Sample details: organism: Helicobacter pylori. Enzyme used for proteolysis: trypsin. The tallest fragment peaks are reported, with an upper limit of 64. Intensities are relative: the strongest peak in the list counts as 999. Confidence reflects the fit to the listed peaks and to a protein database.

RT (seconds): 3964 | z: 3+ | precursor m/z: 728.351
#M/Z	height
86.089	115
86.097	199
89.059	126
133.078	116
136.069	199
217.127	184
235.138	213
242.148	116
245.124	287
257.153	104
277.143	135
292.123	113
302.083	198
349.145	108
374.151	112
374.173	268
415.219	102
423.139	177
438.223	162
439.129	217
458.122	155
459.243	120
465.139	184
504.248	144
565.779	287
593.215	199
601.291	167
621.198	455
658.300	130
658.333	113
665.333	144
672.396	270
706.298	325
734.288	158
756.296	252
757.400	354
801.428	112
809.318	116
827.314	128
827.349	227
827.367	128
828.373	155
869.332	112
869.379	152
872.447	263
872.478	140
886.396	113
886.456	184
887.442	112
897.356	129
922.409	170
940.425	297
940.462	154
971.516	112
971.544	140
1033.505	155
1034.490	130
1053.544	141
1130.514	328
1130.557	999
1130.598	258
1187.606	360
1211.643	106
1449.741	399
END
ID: YC[Carbamidomethyl]DFLGAILPFEVGYYQK
Match probability: 0.99
Next best: n/a
Modifications: carbamidomethylation on C2 | Chemical formula: C105H147N21O28S | Matched intensity: 38% | Cleavages seen: 11 of 17 | Species: Helicobacter pylori | Precursor neutral mass: 2182.031 Da
Annotation: imm(L/I) (86.097), internal LGA (242.148), internal PFE (374.173), internal C[Carbamidomethyl]DF (423.139), y3 (438.223), b3 (439.129), y9++ (565.779), y4 (601.291), y5 (658.333), b6 (756.296), y6 (757.400), b7-H2O (809.318), b7 (827.349), y7-NH3 (869.379), y7 (886.456), b8-H2O (922.409), b8 (940.425), y8 (1033.505), b9 (1053.544), y9 (1130.557)